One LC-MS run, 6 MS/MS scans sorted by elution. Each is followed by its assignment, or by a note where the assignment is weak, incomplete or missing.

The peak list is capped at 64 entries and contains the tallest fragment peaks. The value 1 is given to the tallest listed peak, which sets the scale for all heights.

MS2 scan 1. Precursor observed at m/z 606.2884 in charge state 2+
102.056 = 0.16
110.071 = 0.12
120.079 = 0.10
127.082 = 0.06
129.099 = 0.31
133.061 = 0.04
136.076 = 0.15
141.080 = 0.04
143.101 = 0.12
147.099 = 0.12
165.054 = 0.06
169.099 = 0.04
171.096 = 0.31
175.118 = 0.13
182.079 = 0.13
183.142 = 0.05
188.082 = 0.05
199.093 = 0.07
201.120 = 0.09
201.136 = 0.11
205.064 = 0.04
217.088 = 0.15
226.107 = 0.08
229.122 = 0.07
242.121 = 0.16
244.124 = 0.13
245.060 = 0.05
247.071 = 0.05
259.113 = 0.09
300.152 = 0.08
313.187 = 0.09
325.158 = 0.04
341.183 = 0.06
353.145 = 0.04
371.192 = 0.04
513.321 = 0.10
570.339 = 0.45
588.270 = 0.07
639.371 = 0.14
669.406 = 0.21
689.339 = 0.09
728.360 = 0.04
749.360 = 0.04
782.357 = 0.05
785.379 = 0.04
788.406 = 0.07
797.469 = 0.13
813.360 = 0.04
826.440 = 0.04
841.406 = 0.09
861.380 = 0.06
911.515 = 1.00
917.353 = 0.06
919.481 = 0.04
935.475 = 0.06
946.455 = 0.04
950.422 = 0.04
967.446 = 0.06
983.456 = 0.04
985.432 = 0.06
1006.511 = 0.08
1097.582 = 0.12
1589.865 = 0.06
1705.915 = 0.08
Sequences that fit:
1) GM[+15.9949]AFVTFHER picked at isotope +1 | 80%
Peak assignments:
- 175.118: y(1)
- 689.339: y(5)
- 788.406: y(6)
- 935.475: y(7)
- 1006.511: y(8)
- 205.064: b(2)
- 102.056: imm. E
- 110.071: imm. H
- 120.079: imm. F

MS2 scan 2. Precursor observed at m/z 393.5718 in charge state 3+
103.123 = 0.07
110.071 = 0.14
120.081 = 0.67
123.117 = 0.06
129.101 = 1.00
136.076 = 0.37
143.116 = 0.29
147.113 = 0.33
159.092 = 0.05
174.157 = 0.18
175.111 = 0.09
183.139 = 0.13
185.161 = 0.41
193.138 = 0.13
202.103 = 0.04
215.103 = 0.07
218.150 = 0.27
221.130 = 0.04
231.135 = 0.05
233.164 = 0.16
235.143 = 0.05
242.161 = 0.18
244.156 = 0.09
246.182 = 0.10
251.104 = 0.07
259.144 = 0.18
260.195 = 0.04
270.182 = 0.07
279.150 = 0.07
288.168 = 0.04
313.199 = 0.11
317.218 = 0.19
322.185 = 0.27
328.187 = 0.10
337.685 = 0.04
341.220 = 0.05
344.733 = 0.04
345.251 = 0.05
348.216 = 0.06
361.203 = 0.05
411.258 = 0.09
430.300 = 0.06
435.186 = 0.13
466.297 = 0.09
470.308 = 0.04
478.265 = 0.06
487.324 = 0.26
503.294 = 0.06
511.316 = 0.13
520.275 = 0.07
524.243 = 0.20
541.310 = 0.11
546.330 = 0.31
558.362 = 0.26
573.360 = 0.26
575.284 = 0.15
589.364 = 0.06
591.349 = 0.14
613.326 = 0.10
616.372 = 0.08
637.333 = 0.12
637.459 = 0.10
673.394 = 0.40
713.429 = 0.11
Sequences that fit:
1) LKDYVAGLVAK picked at isotope +2 | 99%
Bonds covered: 7 of 10
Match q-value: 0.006
Residues the ladder does not order: L1-Y4
Peak assignments:
- 147.113: y(1)
- 218.150: y(2)
- 317.218: y(3)
- 430.300: y(4)
- 487.324: y(5)
- 558.362: y(6)
- 520.275: b(4)
- 129.101: y(1)-18
- 136.076: imm. Y

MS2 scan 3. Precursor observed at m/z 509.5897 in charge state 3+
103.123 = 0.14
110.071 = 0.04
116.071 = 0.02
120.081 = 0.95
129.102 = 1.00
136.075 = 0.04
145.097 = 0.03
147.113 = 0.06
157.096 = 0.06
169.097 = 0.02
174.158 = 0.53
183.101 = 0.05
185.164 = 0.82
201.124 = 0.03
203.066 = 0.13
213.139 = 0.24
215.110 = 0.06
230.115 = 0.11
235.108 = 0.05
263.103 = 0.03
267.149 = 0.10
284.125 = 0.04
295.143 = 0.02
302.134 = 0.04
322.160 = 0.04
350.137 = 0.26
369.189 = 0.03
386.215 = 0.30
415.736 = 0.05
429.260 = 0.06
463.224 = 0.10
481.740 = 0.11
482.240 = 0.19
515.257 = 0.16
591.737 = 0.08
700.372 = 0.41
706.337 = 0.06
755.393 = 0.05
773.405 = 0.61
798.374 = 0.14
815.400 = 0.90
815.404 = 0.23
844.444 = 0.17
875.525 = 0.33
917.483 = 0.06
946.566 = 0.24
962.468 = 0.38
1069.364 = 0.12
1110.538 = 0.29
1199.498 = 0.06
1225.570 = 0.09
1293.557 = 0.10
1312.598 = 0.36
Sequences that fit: unassigned

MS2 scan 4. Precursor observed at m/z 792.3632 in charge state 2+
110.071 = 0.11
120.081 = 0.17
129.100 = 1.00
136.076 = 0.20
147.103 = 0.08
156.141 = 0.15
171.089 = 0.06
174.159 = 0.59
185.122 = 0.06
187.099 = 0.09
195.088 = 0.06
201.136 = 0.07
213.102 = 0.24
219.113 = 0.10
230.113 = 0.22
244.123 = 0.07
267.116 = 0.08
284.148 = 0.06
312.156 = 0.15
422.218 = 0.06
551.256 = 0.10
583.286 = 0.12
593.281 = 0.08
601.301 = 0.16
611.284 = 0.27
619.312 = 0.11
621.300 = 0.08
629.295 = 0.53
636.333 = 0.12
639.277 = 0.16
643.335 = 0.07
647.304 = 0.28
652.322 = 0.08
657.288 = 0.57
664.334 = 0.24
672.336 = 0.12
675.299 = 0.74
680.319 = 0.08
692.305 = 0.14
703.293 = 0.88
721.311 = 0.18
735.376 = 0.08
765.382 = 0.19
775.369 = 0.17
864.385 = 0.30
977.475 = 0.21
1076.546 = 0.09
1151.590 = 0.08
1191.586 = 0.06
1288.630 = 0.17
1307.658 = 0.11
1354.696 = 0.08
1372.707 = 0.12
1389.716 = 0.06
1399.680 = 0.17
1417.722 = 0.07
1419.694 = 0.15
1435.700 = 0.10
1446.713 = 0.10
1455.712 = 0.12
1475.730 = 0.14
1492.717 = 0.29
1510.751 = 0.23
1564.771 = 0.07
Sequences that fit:
1) YMPDVIAGDMDSIR picked at isotope +1 | 85%
Bonds covered: 6 of 13
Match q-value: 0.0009
Residues the ladder does not order: Y1-M2, A7-D9, M10-R14
Peak assignments:
- 621.300: y(5)
- 864.385: y(8)
- 977.475: y(9)
- 1076.546: y(10)
- 1191.586: y(11)
- 1288.630: y(12)
- 267.116: a(2)
- 136.076: imm. Y

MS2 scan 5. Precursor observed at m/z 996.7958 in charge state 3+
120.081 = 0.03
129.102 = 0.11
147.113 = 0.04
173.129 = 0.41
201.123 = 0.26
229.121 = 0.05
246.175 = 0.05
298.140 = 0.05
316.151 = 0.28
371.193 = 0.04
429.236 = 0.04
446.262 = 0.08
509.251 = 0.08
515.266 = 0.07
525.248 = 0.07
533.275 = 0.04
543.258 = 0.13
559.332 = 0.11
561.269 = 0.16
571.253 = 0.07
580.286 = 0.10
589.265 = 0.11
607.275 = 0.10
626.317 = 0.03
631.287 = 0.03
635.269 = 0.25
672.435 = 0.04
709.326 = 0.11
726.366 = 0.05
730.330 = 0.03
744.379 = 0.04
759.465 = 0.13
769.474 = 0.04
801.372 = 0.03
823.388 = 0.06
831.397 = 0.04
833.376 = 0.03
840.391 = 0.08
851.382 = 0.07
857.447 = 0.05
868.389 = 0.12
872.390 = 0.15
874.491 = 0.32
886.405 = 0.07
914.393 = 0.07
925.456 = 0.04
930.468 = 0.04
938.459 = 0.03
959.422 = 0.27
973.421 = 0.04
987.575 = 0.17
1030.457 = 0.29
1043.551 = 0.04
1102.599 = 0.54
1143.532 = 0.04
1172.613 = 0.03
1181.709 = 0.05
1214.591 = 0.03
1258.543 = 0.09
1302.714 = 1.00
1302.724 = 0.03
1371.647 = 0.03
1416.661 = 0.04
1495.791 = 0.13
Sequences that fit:
1) LSSTPEDAGN[+0.9840]GIDISLDSLAASYEAGNYR picked at isotope +1 | 90%
Bonds covered: 15 of 28
Residues the ladder does not order: L1-S2, S3-D7, G9-N10, G11-I12, S15-L16, D17-S18, L19-A20, G26-R29
Peak assignments:
- 509.251: y(4)
- 580.286: y(5)
- 709.326: y(6)
- 872.390: y(7)
- 959.422: y(8)
- 1030.457: y(9)
- 1214.591: y(11)
- 1416.661: y(13)
- 201.123: b(2)
- 730.330: b(7)
- 801.372: b(8)
- 973.421: b(10)
- 1143.532: b(12)
- 1258.543: b(13)
- 1371.647: b(14)
- 371.193: b(4)-18
- 840.391: b(9)-18
- 173.129: a(2)
- 298.140: int. DIS-18
- 316.151: int. DIS
- 429.236: int. IDIS

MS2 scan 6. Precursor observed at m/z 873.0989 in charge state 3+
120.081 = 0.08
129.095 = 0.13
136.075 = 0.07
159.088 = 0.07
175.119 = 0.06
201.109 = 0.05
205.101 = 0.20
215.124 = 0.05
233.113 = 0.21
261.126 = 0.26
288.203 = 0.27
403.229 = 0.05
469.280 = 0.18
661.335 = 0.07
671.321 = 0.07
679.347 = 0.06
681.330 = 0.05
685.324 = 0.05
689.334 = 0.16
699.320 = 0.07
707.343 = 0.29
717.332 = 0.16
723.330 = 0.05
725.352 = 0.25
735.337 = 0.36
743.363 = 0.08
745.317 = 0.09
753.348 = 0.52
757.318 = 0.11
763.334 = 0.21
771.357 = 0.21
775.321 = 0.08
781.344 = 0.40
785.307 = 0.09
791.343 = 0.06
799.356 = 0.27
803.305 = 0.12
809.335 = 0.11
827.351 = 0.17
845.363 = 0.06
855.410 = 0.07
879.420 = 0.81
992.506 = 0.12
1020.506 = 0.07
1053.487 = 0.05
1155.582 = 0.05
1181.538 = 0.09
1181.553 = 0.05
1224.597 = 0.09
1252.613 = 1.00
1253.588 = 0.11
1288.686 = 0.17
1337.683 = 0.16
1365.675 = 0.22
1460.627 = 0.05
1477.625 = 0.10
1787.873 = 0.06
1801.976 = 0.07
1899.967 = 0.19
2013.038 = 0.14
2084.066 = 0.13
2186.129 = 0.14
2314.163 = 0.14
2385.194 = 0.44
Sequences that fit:
1) TMAETALIAEQAIPYIPTYDDLR, carrying a sodium ion in place of a proton (+21.982 Da) at an undetermined site | 90%
Peak assignments:
- 175.119: y(1)
- 288.203: y(2)
- 403.229: y(3)
- 681.330: y(5)
- 879.420: y(7)
- 992.506: y(8)
- 1155.582: y(9)
- 1252.613: y(10)
- 1899.967: y(16)
- 2013.038: y(17)
- 2084.066: y(18)
- 2314.163: y(20)
- 2385.194: y(21)
- 1053.487: b(10)
- 1181.553: b(11)
- 1365.675: b(13)
- 205.101: a(2)
- 1337.683: a(13)
- 136.075: imm. Y

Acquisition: The digestion used trypsin.